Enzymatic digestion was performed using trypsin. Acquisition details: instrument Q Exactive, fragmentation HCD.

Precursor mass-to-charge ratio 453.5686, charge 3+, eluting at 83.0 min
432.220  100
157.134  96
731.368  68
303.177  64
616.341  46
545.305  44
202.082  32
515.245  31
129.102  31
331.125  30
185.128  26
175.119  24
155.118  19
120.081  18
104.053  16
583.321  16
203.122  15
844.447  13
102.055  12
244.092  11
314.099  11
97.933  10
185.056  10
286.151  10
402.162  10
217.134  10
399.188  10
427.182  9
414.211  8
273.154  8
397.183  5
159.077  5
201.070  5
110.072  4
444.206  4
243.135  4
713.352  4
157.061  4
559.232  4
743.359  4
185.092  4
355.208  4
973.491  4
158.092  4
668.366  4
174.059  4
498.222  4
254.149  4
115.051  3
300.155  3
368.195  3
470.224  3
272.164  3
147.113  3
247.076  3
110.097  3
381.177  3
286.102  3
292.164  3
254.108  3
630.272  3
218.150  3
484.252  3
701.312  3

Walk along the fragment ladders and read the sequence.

The precursor has m/z 453.5686 and charge 3+, which gives a neutral mass of 1357.684 Da.

With water plus a proton (19.018) as the starting point, the y ladder from the C-terminus reads:
y1 175.119: +156.101 = R
y2 303.177: +128.058 = Q
y3 432.220: +129.043 = E
y4 545.305: +113.085 = L/I
y5 616.341: +71.036 = A
y6 731.368: +115.027 = D
y7 844.447: +113.079 = L/I
y8 973.491: +129.044 = E
The gap from the last y ion to the whole peptide (MH+) is 385.20, which corresponds to an unassigned stretch

Stepping through the b ions from the N-terminus, beginning from a proton (1.007):
b2 185.128: +184.121 = a gap that may be A + L/I (this step gives no order)
b3 272.164: +87.036 = S
b5 515.245: +243.081 = a gap that may be D + Q, or E + N, or G + W (this step gives no order)
b7 743.359: +228.114 = a gap that may be D + L/I, or E + V (this step gives no order)

Across the two ladders, b 272.164 to the complement of y 973.491: 114.04 = N

What the steps support is {184.121}SNELDALEQR; they leave the rest open. Each L may be isoleucine.

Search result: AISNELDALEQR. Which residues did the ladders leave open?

AI weighs 184.121, for the gap of 184.121.
Peptide mass: 1357.684 Da (calculated).

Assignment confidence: 0.99
Fragment matches:
- 432.220: y3
- 157.134: a2
- 731.368: y6
- 303.177: y2
- 616.341: y5
- 545.305: y4
- 202.082: SN internal
- 515.245: b5
- 331.125: SNE internal
- 185.128: b2
- 175.119: y1
- 844.447: y7
- 102.055: E immonium
- 244.092: NE internal
- 286.151: y2-17
- 414.211: y3-18
- 273.154: y4^2
- 444.206: ISNE internal
- 243.135: EL internal
- 713.352: y6-18
- 743.359: b7
- 973.491: y8
- 158.092: y1-17
- 498.222: b5-17
- 254.149: b3-18
- 300.155: LDA internal
- 368.195: b4-18
- 272.164: b3